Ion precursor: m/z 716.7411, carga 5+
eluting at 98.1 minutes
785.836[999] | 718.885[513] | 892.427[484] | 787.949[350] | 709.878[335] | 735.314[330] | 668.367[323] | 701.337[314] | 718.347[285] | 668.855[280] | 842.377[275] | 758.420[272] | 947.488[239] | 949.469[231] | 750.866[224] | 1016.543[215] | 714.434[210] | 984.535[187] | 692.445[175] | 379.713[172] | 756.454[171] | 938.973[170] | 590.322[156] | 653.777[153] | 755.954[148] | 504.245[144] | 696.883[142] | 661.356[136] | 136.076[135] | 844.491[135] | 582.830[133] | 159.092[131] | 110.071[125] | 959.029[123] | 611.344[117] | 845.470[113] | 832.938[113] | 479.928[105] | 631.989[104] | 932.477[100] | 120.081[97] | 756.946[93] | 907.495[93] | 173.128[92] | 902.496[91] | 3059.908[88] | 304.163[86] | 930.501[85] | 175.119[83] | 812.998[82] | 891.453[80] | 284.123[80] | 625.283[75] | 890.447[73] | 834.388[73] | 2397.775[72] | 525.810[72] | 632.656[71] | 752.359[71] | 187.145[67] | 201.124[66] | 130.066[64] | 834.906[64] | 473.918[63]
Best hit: [Acetyl]-M[Oxidation]LNHAPSVQIHDVPADLLTYDRTDEADAEER
ID confidence: 0.30
Measured neutral mass: 3578.669 Da
Annotated peaks:
110.07 → imm H
136.08 → imm Y
175.12 → y1
284.12 → int PAD
304.16 → y2
504.25 → y4
611.34 → int PADLLT
625.28 → b5
653.78 → y11++
701.34 → b12++
735.31 → y12++
750.87 → b13++
785.84 → y13++
834.91 → b15++
842.38 → y14++
892.43 → b16++

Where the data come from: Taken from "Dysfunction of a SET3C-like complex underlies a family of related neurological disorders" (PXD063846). Taxon: Mus musculus. Sample conditions: strain: Flp-In T-REx 293; material: cells; genotype: TBLR1 knockout; treatment: bait: wild-type TBLR1-mCherry. The protease used was trypsin. Fragmented by HCD.